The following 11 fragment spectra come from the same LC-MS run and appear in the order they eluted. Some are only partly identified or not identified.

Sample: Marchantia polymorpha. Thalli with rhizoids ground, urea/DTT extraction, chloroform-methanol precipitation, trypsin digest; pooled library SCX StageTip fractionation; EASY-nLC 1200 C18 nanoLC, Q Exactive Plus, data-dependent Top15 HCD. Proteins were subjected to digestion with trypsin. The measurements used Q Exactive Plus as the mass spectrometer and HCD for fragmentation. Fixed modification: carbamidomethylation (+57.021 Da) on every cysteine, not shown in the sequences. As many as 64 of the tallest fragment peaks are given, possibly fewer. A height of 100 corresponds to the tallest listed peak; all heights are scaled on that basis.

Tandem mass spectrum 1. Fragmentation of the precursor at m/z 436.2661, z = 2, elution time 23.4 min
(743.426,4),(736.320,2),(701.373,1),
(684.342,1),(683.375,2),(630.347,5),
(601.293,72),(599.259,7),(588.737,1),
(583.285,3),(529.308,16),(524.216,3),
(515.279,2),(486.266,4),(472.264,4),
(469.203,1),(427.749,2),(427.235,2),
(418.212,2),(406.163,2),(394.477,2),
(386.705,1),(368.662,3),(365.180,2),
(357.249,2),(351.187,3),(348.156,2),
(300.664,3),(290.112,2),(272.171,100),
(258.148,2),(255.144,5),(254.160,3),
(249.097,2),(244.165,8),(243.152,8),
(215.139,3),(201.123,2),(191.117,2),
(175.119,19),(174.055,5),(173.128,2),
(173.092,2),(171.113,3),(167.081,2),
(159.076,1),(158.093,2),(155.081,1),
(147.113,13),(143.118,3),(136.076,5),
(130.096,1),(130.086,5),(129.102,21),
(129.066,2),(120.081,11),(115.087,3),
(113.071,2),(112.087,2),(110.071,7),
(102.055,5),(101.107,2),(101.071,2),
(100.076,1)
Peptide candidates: {"KLASDLPK": "likely, 80%", "KEKELPK": "long shot, 10%"}
Observed mass: 870.518 Da
Explained peaks for the leading candidate: 147.113 is y1; 244.165 is y2; 357.249 is y3; 630.347 is y6; 743.426 is y7; 515.279 is b5; 258.148 is b5++; 129.102 is y1-H2O; 130.086 is y1-NH3; 101.107 is a1; 427.749 is p-NH3++

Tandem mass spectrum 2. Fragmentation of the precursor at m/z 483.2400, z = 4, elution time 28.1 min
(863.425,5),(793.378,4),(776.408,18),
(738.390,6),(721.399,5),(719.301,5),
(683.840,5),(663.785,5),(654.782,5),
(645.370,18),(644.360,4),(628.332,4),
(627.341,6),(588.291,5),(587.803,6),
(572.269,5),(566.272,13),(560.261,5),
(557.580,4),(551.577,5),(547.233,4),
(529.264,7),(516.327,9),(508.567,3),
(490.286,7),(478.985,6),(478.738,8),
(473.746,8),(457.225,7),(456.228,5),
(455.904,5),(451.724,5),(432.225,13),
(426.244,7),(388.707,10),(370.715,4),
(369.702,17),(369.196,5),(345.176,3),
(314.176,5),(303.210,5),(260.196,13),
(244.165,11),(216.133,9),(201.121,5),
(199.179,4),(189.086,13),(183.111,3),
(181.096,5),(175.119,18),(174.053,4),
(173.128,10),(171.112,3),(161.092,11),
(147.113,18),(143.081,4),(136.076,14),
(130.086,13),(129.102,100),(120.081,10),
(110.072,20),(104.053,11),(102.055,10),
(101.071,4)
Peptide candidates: {"SKESDQEKEELHTELK": "near certain, 99%"}
Mods: none
Theoretical neutral mass: 1928.9327 Da
Source protein: C2 domain-containing protein (AXG93_879s1070, A0A176WS12)
Location: 674-689
Observed mass: 1928.931 Da
Stretches of unproven order: S1-K2, S4-D5, E7-E10, T13-E14
Explained peaks: 147.113 is y1; 260.196 is y2; 490.286 is y4; 627.341 is y5; 314.176 is y5++; 370.715 is y6++; 628.332 is y10++; 793.378 is y13++; 529.264 is y13+++; 572.269 is y14+++; 216.133 is b2; 345.176 is b3; 547.233 is b5; 557.580 is b14+++; 129.102 is y1-H2O; 130.086 is y1-NH3; 683.840 is y11-NH3++; 478.738 is p-H2O++++; 478.985 is p-NH3++++; 101.071 is Imm-Q; 102.055 is Imm-E; 110.072 is Imm-H

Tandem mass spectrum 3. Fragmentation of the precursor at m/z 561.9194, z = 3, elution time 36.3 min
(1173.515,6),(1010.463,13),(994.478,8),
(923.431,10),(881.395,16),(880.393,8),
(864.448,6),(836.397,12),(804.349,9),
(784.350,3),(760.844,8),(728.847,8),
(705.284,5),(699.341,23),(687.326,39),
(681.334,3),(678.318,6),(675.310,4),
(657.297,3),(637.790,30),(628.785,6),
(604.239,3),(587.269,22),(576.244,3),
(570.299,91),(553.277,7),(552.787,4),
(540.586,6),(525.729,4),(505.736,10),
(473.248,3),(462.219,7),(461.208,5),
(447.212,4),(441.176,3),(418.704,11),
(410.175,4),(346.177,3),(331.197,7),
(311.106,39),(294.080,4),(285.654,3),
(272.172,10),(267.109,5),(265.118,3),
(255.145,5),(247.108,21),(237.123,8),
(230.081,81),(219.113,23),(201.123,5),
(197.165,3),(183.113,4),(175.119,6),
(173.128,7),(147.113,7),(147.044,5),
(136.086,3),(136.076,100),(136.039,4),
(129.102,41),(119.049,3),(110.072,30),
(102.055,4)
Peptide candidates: {"YM[+15.9949]VTYSSHEPSNPR": "near certain, 99%"}
Mods: oxidation on M2
Theoretical neutral mass: 1682.7359 Da
Source protein: Eukaryotic translation initiation factor 3 subunit B (AXG93_2646s1190, A0A176W7B0)
Location: 277-290
Observed mass: 1682.736 Da
Stretches of unproven order: S11-N12
Explained peaks: 175.119 is y1; 272.172 is y2; 473.248 is y4; 237.123 is y4++; 570.299 is y5; 285.654 is y5++; 699.341 is y6; 836.397 is y7; 418.704 is y7++; 923.431 is y8; 462.219 is y8++; 1010.463 is y9; 505.736 is y9++; 587.269 is y10++; 637.790 is y11++; 687.326 is y12++; 760.844 is y13++; 311.106 is b2; 410.175 is b3; 255.145 is y2-NH3; 553.277 is y5-NH3; 681.334 is y6-H2O; 628.785 is y11-H2O++; 678.318 is y12-H2O++; 728.847 is y13-CH4SO++; 247.108 is b2-CH4SO; 346.177 is b3-CH4SO; 784.350 is b7-CH4SO; 540.586 is p-CH4SO+++; 173.128 is internal VT-CO; 183.113 is internal VT-H2O; 201.123 is internal VT; 265.118 is internal TY; 267.109 is internal HE; 441.176 is internal SSHE; 102.055 is Imm-E; 110.072 is Imm-H; 136.076 is Imm-Y

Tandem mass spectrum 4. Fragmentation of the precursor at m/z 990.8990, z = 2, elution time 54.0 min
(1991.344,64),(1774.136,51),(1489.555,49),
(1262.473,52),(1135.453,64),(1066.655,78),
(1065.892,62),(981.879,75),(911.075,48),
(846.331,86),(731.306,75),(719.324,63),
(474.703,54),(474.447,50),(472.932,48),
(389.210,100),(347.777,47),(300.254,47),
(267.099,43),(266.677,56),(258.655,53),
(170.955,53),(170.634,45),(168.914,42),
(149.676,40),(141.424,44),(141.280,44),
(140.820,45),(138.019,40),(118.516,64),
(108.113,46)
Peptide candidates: {"GRESWDDWDDSNEGQGK": "very likely, 90%"}
Mods: none
Theoretical neutral mass: 1979.7882 Da
Source protein: Arf-GAP domain-containing protein (AXG93_411s1150, A0A176VFM5)
Location: 410-426
Observed mass: 1979.783 Da
Stretches of unproven order: G1-D6, W8-D10, S11-E13, G14-K17
Explained peaks: 389.210 is y4; 719.324 is y7; 1135.453 is y10; 731.306 is b6; 846.331 is b7; 1262.473 is b10; 981.879 is p-H2O++

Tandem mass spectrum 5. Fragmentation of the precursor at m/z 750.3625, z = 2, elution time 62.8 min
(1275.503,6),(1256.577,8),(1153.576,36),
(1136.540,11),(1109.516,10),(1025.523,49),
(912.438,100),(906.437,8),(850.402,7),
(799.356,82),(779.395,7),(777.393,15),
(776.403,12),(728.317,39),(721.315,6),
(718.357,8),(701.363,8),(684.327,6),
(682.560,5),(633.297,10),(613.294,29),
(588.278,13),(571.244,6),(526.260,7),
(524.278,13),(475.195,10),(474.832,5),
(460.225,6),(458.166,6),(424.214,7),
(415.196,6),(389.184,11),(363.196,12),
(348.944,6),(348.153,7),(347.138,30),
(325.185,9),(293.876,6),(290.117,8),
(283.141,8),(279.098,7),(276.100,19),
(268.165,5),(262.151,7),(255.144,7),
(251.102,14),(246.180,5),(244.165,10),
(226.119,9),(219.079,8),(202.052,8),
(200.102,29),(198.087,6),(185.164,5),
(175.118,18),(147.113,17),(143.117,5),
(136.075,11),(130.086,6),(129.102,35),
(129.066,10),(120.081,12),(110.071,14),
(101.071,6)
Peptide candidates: {"GAAM[+15.9949]QLLADSYTSR": "near certain, 99%"}
Mods: oxidation on M4
Theoretical neutral mass: 1498.7086 Da
Source protein: Mg-protoporphyrin IX chelatase (AXG93_93s1460, A0A176WSA2)
Location: 591-604
Observed mass: 1498.710 Da
Stretches of unproven order: G1-A2
Explained peaks: 175.118 is y1; 262.151 is y2; 363.196 is y3; 526.260 is y4; 613.294 is y5; 728.317 is y6; 799.356 is y7; 912.438 is y8; 1025.523 is y9; 1153.576 is y10; 129.066 is b2; 200.102 is b3; 347.138 is b4; 475.195 is b5; 588.278 is b6; 701.363 is b7; 283.141 is b4-CH4SO; 458.166 is b5-NH3; 524.278 is b6-CH4SO; 101.071 is a2; 718.357 is p-CH4SO++; 219.079 is internal AM[+15.9949]; 251.102 is internal SY; 276.100 is internal M[+15.9949]Q; 290.117 is internal AAM[+15.9949]; 389.184 is internal M[+15.9949]QL; 136.075 is Imm-Y

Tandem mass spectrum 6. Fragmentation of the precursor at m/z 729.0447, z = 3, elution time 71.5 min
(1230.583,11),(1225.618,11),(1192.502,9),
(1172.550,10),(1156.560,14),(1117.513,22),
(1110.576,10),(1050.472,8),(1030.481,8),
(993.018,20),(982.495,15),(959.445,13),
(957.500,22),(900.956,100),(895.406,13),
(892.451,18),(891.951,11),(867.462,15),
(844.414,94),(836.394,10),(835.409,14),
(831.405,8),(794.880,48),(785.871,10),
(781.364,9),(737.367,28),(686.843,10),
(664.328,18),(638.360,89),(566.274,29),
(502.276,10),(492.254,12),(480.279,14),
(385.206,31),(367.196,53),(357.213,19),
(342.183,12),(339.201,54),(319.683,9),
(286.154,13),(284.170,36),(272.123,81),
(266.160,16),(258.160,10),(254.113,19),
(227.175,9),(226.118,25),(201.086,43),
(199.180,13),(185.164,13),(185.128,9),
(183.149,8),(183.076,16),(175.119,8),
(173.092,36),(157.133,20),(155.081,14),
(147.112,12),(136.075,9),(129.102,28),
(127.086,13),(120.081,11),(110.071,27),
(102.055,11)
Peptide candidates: {"EAAIIVDTFDKDTQPGSIHK": "near certain, 99%"}
Mods: none
Theoretical neutral mass: 2184.1063 Da
Source protein: Uncharacterized protein (MARPO_0030s0038, A0A2R6X862)
Location: 498-517
Observed mass: 2184.112 Da
Stretches of unproven order: E1-A2, T13-Q14, P15-I18
Explained peaks: 147.112 is y1; 284.170 is y2; 638.360 is y6; 319.683 is y6++; 867.462 is y8; 982.495 is y9; 1110.576 is y10; 1225.618 is y11; 686.843 is y12++; 737.367 is y13++; 794.880 is y14++; 844.414 is y15++; 900.956 is y16++; 957.500 is y17++; 993.018 is y18++; 201.086 is b2; 272.123 is b3; 385.206 is b4; 129.102 is y1-H2O; 266.160 is y2-H2O; 785.871 is y14-H2O++; 835.409 is y15-H2O++; 891.951 is y16-H2O++; 892.451 is y16-NH3++; 183.076 is b2-H2O; 254.113 is b3-H2O; 367.196 is b4-H2O; 480.279 is b5-H2O; 102.055 is a1; 173.092 is a2; 357.213 is a4; 127.086 is internal PG-CO; 155.081 is internal PG; 157.133 is internal AI-CO; 185.128 is internal AI; 199.180 is internal II-CO; 226.118 is internal QP; 227.175 is internal II; 492.254 is internal PGSIH; 110.071 is Imm-H; 120.081 is Imm-F

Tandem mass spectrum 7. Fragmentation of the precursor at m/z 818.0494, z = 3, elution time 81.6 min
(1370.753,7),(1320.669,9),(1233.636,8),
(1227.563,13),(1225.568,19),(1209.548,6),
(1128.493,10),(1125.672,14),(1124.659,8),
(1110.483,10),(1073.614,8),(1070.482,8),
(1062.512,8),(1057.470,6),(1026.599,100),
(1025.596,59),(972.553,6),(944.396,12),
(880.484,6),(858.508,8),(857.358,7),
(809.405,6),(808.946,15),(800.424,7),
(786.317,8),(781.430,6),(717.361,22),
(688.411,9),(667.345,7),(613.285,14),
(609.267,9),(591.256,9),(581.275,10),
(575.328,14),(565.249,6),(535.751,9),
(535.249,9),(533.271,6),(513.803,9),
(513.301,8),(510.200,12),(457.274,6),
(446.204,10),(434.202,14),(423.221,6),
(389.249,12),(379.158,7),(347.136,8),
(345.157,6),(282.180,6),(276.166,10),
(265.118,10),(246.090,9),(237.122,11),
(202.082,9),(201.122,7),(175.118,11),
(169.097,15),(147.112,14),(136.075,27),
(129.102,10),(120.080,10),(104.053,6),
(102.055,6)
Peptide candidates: {"GGVHFIDGDETVPALSAGYMCQK": "very likely, 90%"}
Mods: only the fixed ones
Theoretical neutral mass: 2451.1199 Da
Source protein: phospholipid:diacylglycerol acyltransferase (AXG93_3310s1040, A0A176W2L9)
Location: 629-651
Observed mass: 2451.126 Da
Stretches of unproven order: G1-T11, P13-A14, G18-Q22
Explained peaks: 147.112 is y1; 786.317 is y6; 857.358 is y7; 944.396 is y8; 1057.470 is y9; 1225.568 is y11; 613.285 is y11++; 1128.493 is b11; 1227.563 is b12; 129.102 is y1-H2O; 1110.483 is b11-H2O; 1209.548 is b12-H2O; 282.180 is internal PAL; 379.158 is internal SAGY; 102.055 is Imm-E; 104.053 is Imm-M; 120.080 is Imm-F; 136.075 is Imm-Y

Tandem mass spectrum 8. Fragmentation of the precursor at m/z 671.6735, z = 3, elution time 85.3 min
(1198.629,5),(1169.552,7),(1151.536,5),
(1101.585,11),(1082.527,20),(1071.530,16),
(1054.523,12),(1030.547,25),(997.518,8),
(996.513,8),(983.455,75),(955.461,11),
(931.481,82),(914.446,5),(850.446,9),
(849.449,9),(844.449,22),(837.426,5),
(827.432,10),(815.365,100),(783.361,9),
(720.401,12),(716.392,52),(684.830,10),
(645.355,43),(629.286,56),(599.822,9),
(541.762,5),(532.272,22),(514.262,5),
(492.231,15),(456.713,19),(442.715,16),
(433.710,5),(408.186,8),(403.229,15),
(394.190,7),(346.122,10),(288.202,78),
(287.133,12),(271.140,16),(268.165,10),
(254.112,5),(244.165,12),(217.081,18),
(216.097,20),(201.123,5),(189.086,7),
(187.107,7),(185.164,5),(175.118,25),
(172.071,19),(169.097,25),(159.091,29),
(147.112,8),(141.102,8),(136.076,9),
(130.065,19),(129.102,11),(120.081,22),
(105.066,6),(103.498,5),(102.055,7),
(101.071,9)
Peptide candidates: {"RVEEDWPAVSQALEDIR": "near certain, 99%"}
Mods: none
Theoretical neutral mass: 2011.9963 Da
Observed mass: 2011.999 Da
Stretches of unproven order: R1-E4
Explained peaks: 175.118 is y1; 288.202 is y2; 403.229 is y3; 532.272 is y4; 645.355 is y5; 716.392 is y6; 844.449 is y7; 931.481 is y8; 1030.547 is y9; 1101.585 is y10; 1198.629 is y11; 599.822 is y11++; 514.262 is b4; 629.286 is b5; 815.365 is b6; 408.186 is b6++; 456.713 is b7++; 983.455 is b8; 492.231 is b8++; 1082.527 is b9; 541.762 is b9++; 1169.552 is b10; 684.830 is b12++; 120.081 is b2-NH3++; 1151.536 is b10-H2O; 955.461 is a8; 1054.523 is a9; 141.102 is internal PA-CO; 169.097 is internal PA; 187.107 is internal VS; 216.097 is internal SQ; 268.165 is internal PAV; 287.133 is internal SQA; 101.071 is Imm-Q; 102.055 is Imm-E; 159.091 is Imm-W

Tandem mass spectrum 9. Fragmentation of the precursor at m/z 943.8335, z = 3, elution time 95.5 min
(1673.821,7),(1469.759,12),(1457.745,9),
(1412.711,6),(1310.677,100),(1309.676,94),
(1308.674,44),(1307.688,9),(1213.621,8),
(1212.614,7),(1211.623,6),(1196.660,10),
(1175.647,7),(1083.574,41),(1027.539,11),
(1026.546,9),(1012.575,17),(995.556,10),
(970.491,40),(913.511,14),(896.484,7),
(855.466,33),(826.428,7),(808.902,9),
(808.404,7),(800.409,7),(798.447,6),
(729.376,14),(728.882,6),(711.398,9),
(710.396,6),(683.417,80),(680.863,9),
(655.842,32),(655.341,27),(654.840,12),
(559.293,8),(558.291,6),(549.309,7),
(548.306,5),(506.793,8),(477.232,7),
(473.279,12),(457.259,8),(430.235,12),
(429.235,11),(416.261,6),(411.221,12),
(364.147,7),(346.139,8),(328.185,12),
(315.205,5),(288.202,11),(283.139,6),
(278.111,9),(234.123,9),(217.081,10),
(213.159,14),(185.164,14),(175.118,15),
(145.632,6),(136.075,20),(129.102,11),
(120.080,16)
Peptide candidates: {"QAFKPDLIVYNAGTDILDGDPLGQLR": "near certain, 99%"}
Mods: none
Theoretical neutral mass: 2828.4709 Da
Observed mass: 2828.479 Da
Stretches of unproven order: Q1-I8, N11-A12, G13-D15, P21-L22
Explained peaks: 175.118 is y1; 288.202 is y2; 416.261 is y3; 473.279 is y4; 683.417 is y6; 798.447 is y7; 855.466 is y8; 970.491 is y9; 1083.574 is y10; 1196.660 is y11; 1469.759 is y14; 913.511 is b8; 457.259 is b8++; 1012.575 is b9; 506.793 is b9++; 1175.647 is b10; 680.863 is b12++; 477.232 is y9-NH3++; 896.484 is b8-NH3; 995.556 is b9-NH3; 808.404 is b15-H2O++; 808.902 is b15-NH3++; 185.164 is internal IV-CO; 213.159 is internal IV; 217.081 is internal TD; 278.111 is internal YN; 120.080 is Imm-F; 136.075 is Imm-Y

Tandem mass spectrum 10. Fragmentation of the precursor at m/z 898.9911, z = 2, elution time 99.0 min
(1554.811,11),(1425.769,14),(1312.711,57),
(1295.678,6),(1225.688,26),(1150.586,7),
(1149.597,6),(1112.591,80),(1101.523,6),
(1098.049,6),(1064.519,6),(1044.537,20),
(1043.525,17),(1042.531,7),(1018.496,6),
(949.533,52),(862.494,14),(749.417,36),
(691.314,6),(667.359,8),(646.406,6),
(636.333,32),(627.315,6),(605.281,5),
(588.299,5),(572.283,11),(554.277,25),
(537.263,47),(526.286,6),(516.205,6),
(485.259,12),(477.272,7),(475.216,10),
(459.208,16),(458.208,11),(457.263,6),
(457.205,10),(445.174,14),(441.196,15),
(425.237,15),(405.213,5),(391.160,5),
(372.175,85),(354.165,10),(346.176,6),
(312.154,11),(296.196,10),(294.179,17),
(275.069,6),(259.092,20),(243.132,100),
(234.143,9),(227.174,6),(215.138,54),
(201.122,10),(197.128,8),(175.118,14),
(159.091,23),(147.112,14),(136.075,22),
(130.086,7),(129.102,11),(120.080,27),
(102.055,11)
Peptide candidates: {"LEELSLYSILVNEFK": "near certain, 99%"}
Mods: none
Theoretical neutral mass: 1795.9608 Da
Source protein: W2 domain-containing protein (AXG93_685s1060, A0A176WF14)
Location: 430-444
Observed mass: 1795.968 Da
Stretches of unproven order: L1-E2, N12-E13
Explained peaks: 147.112 is y1; 294.179 is y2; 537.263 is y4; 636.333 is y5; 749.417 is y6; 862.494 is y7; 949.533 is y8; 1112.591 is y9; 1225.688 is y10; 1312.711 is y11; 243.132 is b2; 372.175 is b3; 485.259 is b4; 572.283 is b5; 129.102 is y1-H2O; 130.086 is y1-NH3; 405.213 is y3-H2O; 1295.678 is y11-NH3; 354.165 is b3-H2O; 554.277 is b5-H2O; 667.359 is b6-H2O; 215.138 is a2; 457.263 is a4; 201.122 is internal LS; 227.174 is internal IL; 259.092 is internal EE; 391.160 is internal NEF; 459.208 is internal EELS; 477.272 is internal LSLY; 102.055 is Imm-E; 120.080 is Imm-F; 136.075 is Imm-Y

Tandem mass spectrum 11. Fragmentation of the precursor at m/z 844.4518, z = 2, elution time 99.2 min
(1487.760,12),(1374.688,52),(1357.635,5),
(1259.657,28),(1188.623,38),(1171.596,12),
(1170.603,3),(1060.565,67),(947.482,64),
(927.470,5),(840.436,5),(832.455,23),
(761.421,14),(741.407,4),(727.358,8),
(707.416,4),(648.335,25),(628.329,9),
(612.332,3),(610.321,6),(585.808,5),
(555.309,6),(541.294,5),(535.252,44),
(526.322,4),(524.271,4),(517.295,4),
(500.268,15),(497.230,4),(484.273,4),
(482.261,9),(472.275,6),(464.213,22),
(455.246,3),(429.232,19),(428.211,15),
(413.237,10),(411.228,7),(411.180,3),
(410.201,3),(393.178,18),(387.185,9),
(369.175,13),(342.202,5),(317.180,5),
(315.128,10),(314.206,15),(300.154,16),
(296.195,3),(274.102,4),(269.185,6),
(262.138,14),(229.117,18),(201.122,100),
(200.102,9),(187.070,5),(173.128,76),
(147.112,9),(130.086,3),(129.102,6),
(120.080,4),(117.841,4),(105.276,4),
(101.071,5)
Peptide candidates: {"SLLDAQLDALIAAMDK": "near certain, 99%"}
Mods: none
Theoretical neutral mass: 1686.8862 Da
Source protein: glucan endo-1,3-beta-D-glucosidase (AXG93_4773s1000, A0A176WJ23)
Location: 253-268
Observed mass: 1686.889 Da
Stretches of unproven order: S1-L2
Explained peaks: 147.112 is y1; 262.138 is y2; 393.178 is y3; 464.213 is y4; 535.252 is y5; 648.335 is y6; 761.421 is y7; 832.455 is y8; 947.482 is y9; 1060.565 is y10; 1188.623 is y11; 1259.657 is y12; 1374.688 is y13; 1487.760 is y14; 201.122 is b2; 314.206 is b3; 429.232 is b4; 500.268 is b5; 628.329 is b6; 741.407 is b7; 927.470 is b9; 129.102 is y1-H2O; 130.086 is y1-NH3; 1170.603 is y11-H2O; 1171.596 is y11-NH3; 585.808 is y11-H2O++; 296.195 is b3-H2O; 482.261 is b5-H2O; 610.321 is b6-H2O; 173.128 is a2; 472.275 is a5; 187.070 is internal DA; 200.102 is internal AQ; 229.117 is internal LD; 300.154 is internal LDA; 315.128 is internal DAQ; 342.202 is internal LLD; 413.237 is internal LLDA; 428.211 is internal LDAQ; 101.071 is Imm-Q